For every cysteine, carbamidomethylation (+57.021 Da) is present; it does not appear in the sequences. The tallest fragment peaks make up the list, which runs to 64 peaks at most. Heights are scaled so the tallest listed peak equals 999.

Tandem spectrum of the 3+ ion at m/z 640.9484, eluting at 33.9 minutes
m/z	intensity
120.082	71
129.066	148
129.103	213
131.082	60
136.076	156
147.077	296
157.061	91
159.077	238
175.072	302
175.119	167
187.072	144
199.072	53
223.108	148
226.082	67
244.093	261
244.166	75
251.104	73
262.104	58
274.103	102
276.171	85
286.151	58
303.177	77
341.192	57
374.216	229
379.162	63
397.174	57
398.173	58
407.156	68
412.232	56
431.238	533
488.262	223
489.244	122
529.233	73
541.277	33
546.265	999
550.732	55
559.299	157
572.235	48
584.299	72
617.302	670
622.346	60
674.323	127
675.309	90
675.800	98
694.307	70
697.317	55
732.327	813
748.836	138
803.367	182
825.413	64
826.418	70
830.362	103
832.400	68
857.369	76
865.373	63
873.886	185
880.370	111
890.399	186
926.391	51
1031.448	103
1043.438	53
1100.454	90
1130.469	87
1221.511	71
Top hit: SSSYFKDSESADAGGAQ[Deamidated]RG [secure]
Chemical formula: C78H117N23O34
Calculated mass: 1919.8133 Da
Explained intensity: 67%
Backbone bonds with an ion: 11 of 18
Protein match: Sorting nexin-9 (SNX9, Q9Y5X1)
Position in protein: 174-192
Taxon: Homo sapiens
Residues whose order the peaks leave open: D7-E9, G15-G19
Peak identities:
- 546.27: y6
- 732.33: y8
- 617.30: y7
- 175.07: b2
- 147.08: a2
- 244.09: b3-H2O
- 159.08: int(SA)
- 890.40: y10
- 873.89: y17^2+
- 803.37: y9
- 136.08: imm. Y
- 223.11: int(SY-CO)
- 129.07: int(AG)
- 187.07: int(AD)
- 748.84: y15^2+
- 489.24: y5
- 1031.45: b9
- 830.36: y16^2+
- 274.10: int(SAD)
- 157.06: b2-H2O
- 675.31: y14^2+
- 1100.45: b10-H2O
- 276.17: int(FK)
- 529.23: y6-NH3
- 251.10: int(SY)
- 120.08: imm. F
- 1221.51: y13
- 407.16: b4-H2O
- 865.37: y17-NH3^2+
- 131.08: int(SA-CO)
- 286.15: int(Q[Deamidated]R)
- 262.10: b3
- 398.17: int(SYF)
- 550.73: b10-H2O^2+
- 572.24: b5

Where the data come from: The sample material stems from Homo sapiens. Fragmentation type: HCD.